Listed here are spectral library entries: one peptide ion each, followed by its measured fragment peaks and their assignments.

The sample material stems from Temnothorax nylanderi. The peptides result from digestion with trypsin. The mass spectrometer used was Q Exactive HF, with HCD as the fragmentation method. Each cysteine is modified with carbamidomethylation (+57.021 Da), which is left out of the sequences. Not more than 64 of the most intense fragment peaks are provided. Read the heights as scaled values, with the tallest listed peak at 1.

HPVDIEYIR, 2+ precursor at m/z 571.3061
120.081 [0.07]
129.103 [0.08]
134.028 [0.07]
136.064 [0.03]
136.076 [0.11] [immonium Y]
143.016 [0.03]
144.048 [0.05]
147.114 [0.05]
160.043 [0.22]
161.028 [0.04]
169.134 [0.20]
175.120 [0.20] [y1]
176.020 [0.07]
178.053 [1.00]
185.166 [0.04]
192.015 [0.07]
192.999 [0.06]
193.099 [0.04]
197.130 [0.06]
210.025 [0.50]
210.049 [0.05]
212.021 [0.04]
220.927 [0.05]
228.266 [0.23]
235.119 [0.29] [b2]
243.136 [0.03]
250.989 [0.06]
255.145 [0.26]
270.327 [0.03]
272.173 [0.05]
275.126 [0.04]
276.665 [0.03]
277.158 [0.03]
312.157 [0.09] [internal-PVD]
315.976 [0.21]
316.176 [0.15] [b3-H2O]
317.998 [0.04]
322.188 [0.04]
350.183 [0.06]
359.051 [0.04]
371.135 [0.03]
388.207 [0.04]
394.966 [0.04]
406.986 [0.31]
407.276 [0.05]
435.273 [0.09]
435.970 [0.03]
451.268 [0.10] [y3]
459.243 [0.04]
480.973 [0.03]
492.142 [0.04]
502.778 [0.13] [y8^2]
544.339 [0.10]
553.338 [0.04]
562.300 [0.48] [b5]
580.312 [0.04] [y4]
673.327 [0.04] [b6-H2O]
690.519 [0.03]
693.394 [0.21] [y5]
717.344 [0.04] [internal-PVDIEY]
808.422 [0.38] [y6]
836.404 [0.06] [b7-H2O]
907.491 [0.31] [y7]
1004.540 [0.56] [y8]
Assignment confidence: 99%

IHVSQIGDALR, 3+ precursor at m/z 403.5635
128.107 [0.13]
129.019 [0.18]
129.102 [0.72]
130.087 [0.30]
143.118 [0.25]
144.048 [0.15]
147.113 [0.71]
158.093 [0.14] [y1-NH3]
160.043 [0.35]
166.062 [0.12]
167.082 [0.13]
175.119 [0.64] [y1]
178.053 [0.34]
183.150 [0.25]
185.094 [0.91]
187.144 [0.13]
196.061 [0.15]
197.129 [0.11]
210.026 [0.32]
213.087 [0.41]
215.139 [0.17]
218.639 [0.12]
220.926 [0.16]
221.128 [0.12]
228.276 [0.21]
234.124 [0.09]
237.135 [0.14]
244.093 [0.14] [internal-GDA]
251.151 [0.57] [b2]
258.018 [0.10]
260.198 [0.18]
265.962 [0.15]
276.171 [0.10]
284.162 [0.09]
288.205 [0.13] [y2]
294.028 [0.17]
294.182 [0.46]
317.192 [0.10]
326.171 [0.11]
332.165 [0.11]
337.698 [0.18]
346.703 [0.84]
350.221 [0.38] [b3]
351.145 [0.11]
356.689 [0.19]
359.241 [0.58] [y3]
381.214 [0.56]
386.699 [0.20]
435.150 [0.11]
437.250 [0.12] [b4]
454.279 [0.15]
466.246 [0.11]
474.268 [0.27] [y4]
482.260 [1.00]
522.315 [0.23]
531.289 [0.96] [y5]
547.302 [0.10] [b5-H2O]
565.307 [0.17] [b5]
577.334 [0.18]
595.347 [0.94]
635.315 [0.12]
644.369 [0.13] [y6]
694.351 [0.24]
1178.183 [0.10]
Assignment confidence: 99%